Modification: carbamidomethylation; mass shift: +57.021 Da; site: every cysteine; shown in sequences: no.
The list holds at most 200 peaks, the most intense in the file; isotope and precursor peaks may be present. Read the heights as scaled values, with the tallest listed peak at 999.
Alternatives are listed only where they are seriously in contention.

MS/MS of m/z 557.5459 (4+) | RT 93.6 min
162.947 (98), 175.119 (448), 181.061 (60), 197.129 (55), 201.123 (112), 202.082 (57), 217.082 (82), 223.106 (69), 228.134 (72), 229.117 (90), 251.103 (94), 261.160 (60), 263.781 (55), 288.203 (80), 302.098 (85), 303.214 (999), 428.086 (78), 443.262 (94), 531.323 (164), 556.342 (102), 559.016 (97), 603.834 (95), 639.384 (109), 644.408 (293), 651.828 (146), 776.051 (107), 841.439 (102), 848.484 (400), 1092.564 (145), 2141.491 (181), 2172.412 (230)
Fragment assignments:
mz,ion
175.119,y(1)
201.123,SL internal
202.082,GGS internal
217.082,TD internal
223.106,SY-CO internal
228.134,LGG internal
229.117,LD internal
251.103,SY internal
261.160,FL internal
302.098,DEG internal
303.214,y(2)
443.262,b(5)
531.323,y(4)
639.384,b(7)-H2O
644.408,y(5)
841.439,b(9)-H2O
1092.564,y(9)
Possible identities:
- KLGGSLTDSYLDEGFLLDKR | 0.90
PTMs: none; Theoretical neutral mass: 2226.1532 Da; Matched intensity: 63%; Backbone bonds with an ion: 6 of 19; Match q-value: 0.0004; Residues whose order the peaks leave open: K1-S5, L6-L11, D12-F15, L17-D18

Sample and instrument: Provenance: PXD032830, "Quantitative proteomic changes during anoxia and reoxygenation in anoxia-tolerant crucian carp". The sample: organism: Carassius carassius. Digestion was done with trypsin. The peptides were measured on Q Exactive.